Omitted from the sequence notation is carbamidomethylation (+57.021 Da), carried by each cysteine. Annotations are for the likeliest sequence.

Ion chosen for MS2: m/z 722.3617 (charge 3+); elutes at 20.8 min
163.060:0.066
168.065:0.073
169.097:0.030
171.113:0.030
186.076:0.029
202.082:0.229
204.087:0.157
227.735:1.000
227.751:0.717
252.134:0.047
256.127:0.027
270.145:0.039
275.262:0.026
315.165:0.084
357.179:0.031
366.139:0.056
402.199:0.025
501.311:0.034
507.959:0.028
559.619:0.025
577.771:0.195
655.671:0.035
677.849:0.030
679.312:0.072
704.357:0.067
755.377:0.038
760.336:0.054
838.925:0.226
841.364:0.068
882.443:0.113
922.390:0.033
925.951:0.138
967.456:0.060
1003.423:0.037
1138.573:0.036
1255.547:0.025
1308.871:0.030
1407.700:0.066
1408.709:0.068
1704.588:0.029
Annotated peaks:
501.31 y4
1138.57 y11
1407.70 y14
704.36 y14(2+)
838.93 y17(2+)
882.44 y18(2+)
925.95 y19(2+)
202.08 b2
315.17 b3
402.20 b4
252.13 internal PAT-H2O
256.13 internal SPA
270.15 internal PAT
357.18 internal SPAT
1408.71 y14 iso1
Peptide call: SNISSPATPTASSSSSTTPTRK (90%)
Mods: none
Elemental formula: C87H149N27O37
Monoisotopic mass: 2164.0608 Da
Precursor mass error: +1.2 ppm
Bonds covered: 7 of 21
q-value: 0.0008
Residues whose order the peaks leave open: S1-N2, P6-T8, P9-A11, S12-T18, P19-K22

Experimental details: Enzyme used for proteolysis: trypsin. Ion dissociation was performed by HCD.